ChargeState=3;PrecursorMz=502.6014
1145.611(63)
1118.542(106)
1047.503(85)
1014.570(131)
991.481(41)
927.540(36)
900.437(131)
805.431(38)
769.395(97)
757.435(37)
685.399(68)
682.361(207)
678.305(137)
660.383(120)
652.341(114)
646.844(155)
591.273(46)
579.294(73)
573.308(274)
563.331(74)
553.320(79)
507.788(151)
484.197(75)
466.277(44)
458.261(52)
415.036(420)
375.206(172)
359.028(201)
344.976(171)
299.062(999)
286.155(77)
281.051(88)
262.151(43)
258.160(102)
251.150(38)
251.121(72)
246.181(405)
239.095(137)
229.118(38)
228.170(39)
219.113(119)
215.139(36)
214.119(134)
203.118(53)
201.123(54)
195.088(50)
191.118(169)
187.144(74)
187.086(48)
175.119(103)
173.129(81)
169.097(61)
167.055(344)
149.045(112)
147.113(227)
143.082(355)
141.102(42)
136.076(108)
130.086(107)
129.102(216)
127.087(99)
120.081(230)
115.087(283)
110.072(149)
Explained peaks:
147.113: y1 +K
246.181: y2 +V
458.261: y4 +PD
685.399: y6 +AR
927.540: y7 +K[GG]
1014.570: y8 +S
507.788: y8^2+
1145.611: y9 +M
646.844: y10^2+ +F
682.361: y11^2+ +A
143.082: b2 +AA
214.119: b3 +A
129.102: y1-H2O
130.086: y1-NH3
228.170: y2-H2O
115.087: a2
120.081: immonium F
Best candidate: AAAFMSK[GG]ARPDVK - 99%
Monoisotopic mass: 1504.7820 Da
Matched intensity: 33%
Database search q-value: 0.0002
Source protein: Phospho-2-dehydro-3-deoxyheptonate aldolase (A0A0F7SXN0)
Order not shown by the fragments: A8-R9, P10-D11

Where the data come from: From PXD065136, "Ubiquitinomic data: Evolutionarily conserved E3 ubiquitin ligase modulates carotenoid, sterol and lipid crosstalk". This sample is of Phaffia rhodozyma origin. Sample conditions: strain: CBS 6938; genotype: wild type; material: cells; time: 12 h culture; extract: K-ε-GG ubiquitin remnant peptide enrichment. Digested with trypsin. How were the spectra acquired? On Q Exactive HF-X, using HCD.